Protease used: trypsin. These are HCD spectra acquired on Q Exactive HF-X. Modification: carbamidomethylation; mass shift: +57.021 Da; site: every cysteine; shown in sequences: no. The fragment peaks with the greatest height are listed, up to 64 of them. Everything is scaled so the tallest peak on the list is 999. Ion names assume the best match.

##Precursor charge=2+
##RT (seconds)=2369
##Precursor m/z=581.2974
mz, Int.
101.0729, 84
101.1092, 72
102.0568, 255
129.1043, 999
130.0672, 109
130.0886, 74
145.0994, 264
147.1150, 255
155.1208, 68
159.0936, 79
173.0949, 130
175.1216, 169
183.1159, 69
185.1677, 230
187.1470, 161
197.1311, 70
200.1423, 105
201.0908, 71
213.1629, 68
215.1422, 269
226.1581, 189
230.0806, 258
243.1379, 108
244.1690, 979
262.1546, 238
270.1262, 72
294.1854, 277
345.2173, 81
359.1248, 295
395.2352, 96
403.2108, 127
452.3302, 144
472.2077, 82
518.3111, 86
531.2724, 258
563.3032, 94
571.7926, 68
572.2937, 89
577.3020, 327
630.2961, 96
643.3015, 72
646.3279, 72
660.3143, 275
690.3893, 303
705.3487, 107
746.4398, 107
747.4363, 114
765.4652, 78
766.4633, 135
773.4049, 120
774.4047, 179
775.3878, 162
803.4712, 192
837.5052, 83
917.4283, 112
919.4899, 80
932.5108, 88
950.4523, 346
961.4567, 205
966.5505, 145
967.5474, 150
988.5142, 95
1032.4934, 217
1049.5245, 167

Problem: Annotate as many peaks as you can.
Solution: immonium E (102.0568) | y1+ (175.1216) | b2+ (230.0806) | y2+ (262.1546) | b3+ (359.1248) | b4+ (472.2077) | p-H2O++ (572.2937) | y5+ (577.3020) | y6+ (690.3893) | y7+ (803.4712) | y8+ (932.5108)

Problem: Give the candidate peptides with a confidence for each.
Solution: NDELITVDSR
How sure: strong
Other candidates: none found
Likely co-fragmented peptide: KAWEDWTPK (2+), giving y1+ (147.1150) | b2+ (200.1423) | y2+ (244.1690) | y3+ (345.2173) | b5+ (630.2961) | y5+ (646.3279) | b7+ (917.4283) | y7+ (961.4567) | y8+ (1032.4934)